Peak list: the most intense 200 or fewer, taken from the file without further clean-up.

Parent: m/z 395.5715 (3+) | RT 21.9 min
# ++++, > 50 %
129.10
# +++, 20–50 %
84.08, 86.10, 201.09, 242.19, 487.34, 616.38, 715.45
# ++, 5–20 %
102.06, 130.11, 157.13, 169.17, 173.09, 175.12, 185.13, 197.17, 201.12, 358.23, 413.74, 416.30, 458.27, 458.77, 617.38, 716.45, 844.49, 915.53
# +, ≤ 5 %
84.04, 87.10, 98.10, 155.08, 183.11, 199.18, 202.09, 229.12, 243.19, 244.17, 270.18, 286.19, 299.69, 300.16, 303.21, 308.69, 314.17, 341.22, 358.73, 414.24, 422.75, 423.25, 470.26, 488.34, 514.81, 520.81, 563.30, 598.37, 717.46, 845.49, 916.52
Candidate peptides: {"(+57.02)-VLAEVEALKR": "85%"}
PTMs: carbamidomethylation on the N-terminus
Monoisotopic mass: 1183.6925 Da
Mass error: +0.2 ppm
Intensity explained: 95%
Bond coverage: 9 of 9
Protein match: Prolyl hydroxylase EGLN2 (EGLN2, Q96KS0)
Residues: 206-215
Species: Homo sapiens
Marked peaks:
| m/z | ion |
|---|---|
| 84.04 | Imm-E-H2O |
| 84.08 | Imm-K-NH3 |
| 86.10 | Imm-L/I |
| 87.10 | Imm-L/I+i |
| 102.06 | Imm-E |
| 129.10 | a1 |
| 130.11 | a1+i |
| 157.13 | LA-CO internal |
| 173.09 | AE-CO internal |
| 175.12 | y1 |
| 185.13 | LA internal |
| 201.09 | AE internal |
| 201.12 | EV-CO internal |
| 202.09 | AE internal+i |
| 229.12 | EV internal |
| 242.19 | a2 |
| 243.19 | a2+i |
| 244.17 | y4²⁺ |
| 270.18 | b2 |
| 286.19 | y2-NH3 |
| 299.69 | y5-H2O²⁺ |
| 300.16 | AEV internal |
| 303.21 | y2 |
| 308.69 | y5²⁺ |
| 314.17 | LAE internal |
| 341.22 | b3 |
| 358.23 | y6²⁺ |
| 358.73 | y6²⁺+i |
| 413.74 | y7-H2O²⁺ |
| 414.24 | y7-H2O²⁺+i |
| 416.30 | y3 |
| 422.75 | y7²⁺ |
| 423.25 | y7²⁺+i |
| 458.27 | y8²⁺ |
| 458.77 | y8²⁺+i |
| 470.26 | b4 |
| 487.34 | y4 |
| 488.34 | y4+i |
| 514.81 | y9²⁺ |
| 598.37 | y5-H2O |
| 616.38 | y5 |
| 617.38 | y5+i |
| 715.45 | y6 |
| 716.45 | y6+i |
| 717.46 | y6+2i |
| 844.49 | y7 |
| 845.49 | y7+i |
| 915.53 | y8 |
| 916.52 | y8+i |

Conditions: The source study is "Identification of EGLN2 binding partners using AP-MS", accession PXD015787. Biological source: Homo sapiens. The study seeks substrates of the prolyl hydroxylase EglN2 in triple negative breast cancer by trapping enzyme-substrate complexes with DMOG (plus hypoxia) treatment. GST-control or GST-EglN2 pull-downs from HIF-1α-depleted breast cancer cells, under normoxia or hypoxia + DMOG, were analysed by LC-MS/MS to find binding partners. Experimental condition: material: cell lysate GST pull-down; extract: GST affinity purification, tryptic peptides. The proteins underwent trypsin digestion. The instrument in this experiment was Q Exactive; ions were fragmented by HCD.